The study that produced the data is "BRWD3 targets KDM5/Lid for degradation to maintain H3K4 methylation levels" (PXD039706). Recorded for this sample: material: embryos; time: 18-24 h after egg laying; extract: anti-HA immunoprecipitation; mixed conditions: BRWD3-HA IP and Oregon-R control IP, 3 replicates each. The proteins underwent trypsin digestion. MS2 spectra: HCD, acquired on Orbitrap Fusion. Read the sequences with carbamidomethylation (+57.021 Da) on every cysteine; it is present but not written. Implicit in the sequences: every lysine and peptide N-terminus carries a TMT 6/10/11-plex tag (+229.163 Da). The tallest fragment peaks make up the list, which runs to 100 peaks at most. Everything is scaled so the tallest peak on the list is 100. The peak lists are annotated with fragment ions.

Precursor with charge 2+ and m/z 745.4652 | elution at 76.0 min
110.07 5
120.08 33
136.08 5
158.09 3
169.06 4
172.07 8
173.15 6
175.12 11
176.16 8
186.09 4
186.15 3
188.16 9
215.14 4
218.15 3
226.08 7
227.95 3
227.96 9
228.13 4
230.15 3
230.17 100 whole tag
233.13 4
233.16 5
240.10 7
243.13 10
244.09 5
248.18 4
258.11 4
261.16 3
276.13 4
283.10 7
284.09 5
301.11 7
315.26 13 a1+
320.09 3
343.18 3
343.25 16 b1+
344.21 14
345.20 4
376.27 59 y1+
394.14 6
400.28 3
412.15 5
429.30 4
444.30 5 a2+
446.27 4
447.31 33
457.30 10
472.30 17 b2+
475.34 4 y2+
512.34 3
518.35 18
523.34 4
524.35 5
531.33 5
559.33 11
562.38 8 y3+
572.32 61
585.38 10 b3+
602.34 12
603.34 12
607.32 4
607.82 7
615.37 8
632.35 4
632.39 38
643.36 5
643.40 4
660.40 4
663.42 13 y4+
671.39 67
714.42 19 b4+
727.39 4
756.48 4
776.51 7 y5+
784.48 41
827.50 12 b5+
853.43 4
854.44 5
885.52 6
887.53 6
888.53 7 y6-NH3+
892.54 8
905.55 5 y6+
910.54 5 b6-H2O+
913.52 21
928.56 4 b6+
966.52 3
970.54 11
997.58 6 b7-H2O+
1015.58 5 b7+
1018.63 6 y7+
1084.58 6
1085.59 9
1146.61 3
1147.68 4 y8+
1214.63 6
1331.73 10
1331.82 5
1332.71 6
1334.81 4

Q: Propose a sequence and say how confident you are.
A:
1. LELELTSVK [99%]

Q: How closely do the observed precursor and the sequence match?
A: The theoretical value, m/z 745.4657, yields a relative error of -0.7 ppm.

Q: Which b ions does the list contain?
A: b1, b2, b3, b4, b5, b6 and b7.